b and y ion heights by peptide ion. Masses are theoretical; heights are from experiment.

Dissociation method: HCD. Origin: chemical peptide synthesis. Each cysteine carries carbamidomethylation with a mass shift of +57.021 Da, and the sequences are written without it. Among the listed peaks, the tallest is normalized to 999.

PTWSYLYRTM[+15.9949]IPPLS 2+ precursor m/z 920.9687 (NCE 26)
199.1077 36 b2
219.1339 4 y2
316.1867 66 y3
385.1870 18 b3
413.2395 999 y4
472.2191 22 b4
526.3235 19 y5
584.7929 6 b9++
635.2824 24 b5
658.3106 57 b10++
673.3589 12 y6
714.8527 110 b11++
748.3665 36 b6
763.3790 115 b12++
774.4066 8 y7
811.9054 52 b13++
868.4474 109 b14++
911.4298 11 b7
930.5077 48 y8
1067.5309 30 b8
1093.5710 74 y9
1168.5786 7 b9
1206.6552 62 y10
1315.6140 28 b10
1369.7184 28 y11
1428.6980 388 b11
1456.7505 32 y12
1642.8298 19 y13

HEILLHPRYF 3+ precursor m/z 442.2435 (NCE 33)
166.0863 320 y1
243.1290 75 y3++
267.1088 251 b2
291.6554 31 y4++
329.1496 35 y2
360.1848 47 y5++
372.2136 22 b6++
380.1928 302 b3
473.2689 33 y7++
485.2507 60 y3
493.2769 418 b4
582.3035 999 y4
606.3610 201 b5
719.3624 171 y5
832.4464 69 y6
945.5305 27 y7

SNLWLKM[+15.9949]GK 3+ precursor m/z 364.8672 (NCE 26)
147.1128 74 y1
202.0822 441 b2
204.1343 148 y2
240.1360 51 y4++
296.6780 431 y5++
351.1697 504 y3
389.7177 617 y6++
446.2597 624 y7++
479.2646 553 y4
503.2811 177 y8++
592.3487 999 y5
778.4280 490 y6

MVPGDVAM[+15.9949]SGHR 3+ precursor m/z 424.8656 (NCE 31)
156.5926 15 y2++
175.1190 398 y1
185.1033 16 y3++
228.6193 62 y4++
231.1162 402 b2
302.1370 101 y5++
312.1779 141 y2
337.6556 155 y6++
387.1898 130 y7++
444.7032 84 y8++
456.2314 999 y4
473.2140 299 y9++
521.7404 962 y10++
571.2746 15 y11++
603.2668 425 y5
674.3039 780 y6
773.3723 228 y7
888.3992 201 y8
945.4207 515 y9

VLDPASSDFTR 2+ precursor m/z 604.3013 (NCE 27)
175.1190 13 y1
213.1598 355 b2
276.1666 9 y2
328.1867 357 b3
356.6667 2 y6++
392.1852 6 y7++
423.2350 52 y3
425.2395 9 b4
440.7116 999 y8++
496.2766 16 b5
498.2251 313 y9++
538.2620 32 y4
554.7671 8 y10++
583.3086 11 b6
625.2940 103 y5
670.3406 2 b7
712.3260 247 y6
783.3632 141 y7
785.3676 1 b8
880.4159 845 y8
995.4429 536 y9
1108.5270 38 y10

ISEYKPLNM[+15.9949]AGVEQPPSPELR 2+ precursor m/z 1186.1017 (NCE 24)
175.1190 250 y1
201.1234 43 b2
288.2030 200 y2
330.1660 285 b3
493.2293 521 b4
514.2984 224 y4
621.3243 419 b5
698.3832 141 y6
718.3770 79 b6
795.4359 999 y7
831.4611 140 b7
875.9432 185 y16++
923.4945 281 y8
939.9907 250 y17++
945.5040 119 b8
1021.5224 417 y18++
1052.5371 166 y9
1092.5394 63 b9
1129.5597 98 y20++
1163.5765 88 b10
1208.6270 184 y11
1279.6641 162 y12
1426.6995 95 y13
1448.7090 121 b13
1540.7424 128 y14
1576.7676 320 b14
1750.8793 689 y16

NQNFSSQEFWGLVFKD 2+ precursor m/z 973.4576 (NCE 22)
262.1397 158 y2
357.1517 159 b3
409.2082 265 y3
504.2201 133 b4
508.2766 202 y4
621.3607 39 y5
678.3821 205 y6
864.4614 167 y7
1011.5298 125 y8
1082.4537 32 b9
1140.5724 108 y9
1355.6631 160 y11
1442.6951 235 y12
1537.7070 48 b13
1589.7634 84 y13
1703.8064 999 y14

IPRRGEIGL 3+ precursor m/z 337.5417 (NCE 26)
132.1019 97 y1
189.1234 40 y2
211.1441 1 b2
262.1768 4 b4++
290.6875 8 b5++
355.2088 437 b6++
400.7405 5 y7++
411.7509 92 b7++
431.2500 15 y4
440.2616 999 b8++
449.2669 99 y8++
580.3678 1 b5
709.4104 4 b6

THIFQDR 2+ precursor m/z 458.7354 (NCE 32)
175.1190 326 y1
239.1139 760 b2
352.1979 187 b3
408.2116 298 y6++
418.2045 98 y3
565.2729 630 y4
678.3569 999 y5

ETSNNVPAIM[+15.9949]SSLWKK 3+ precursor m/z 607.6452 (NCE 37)
147.1128 442 y1
231.0975 108 b2
275.2078 295 y2
448.2390 66 y7++
461.2871 189 y3
504.7810 105 y8++
540.2995 83 y9++
546.2155 77 b5
574.3712 103 y4
588.8259 999 y10++
638.3601 106 y11++
645.2839 81 b6
661.4032 108 y5
748.4352 330 y6
895.4706 322 y7
1008.5547 170 y8
1079.5918 166 y9
1176.6445 366 y10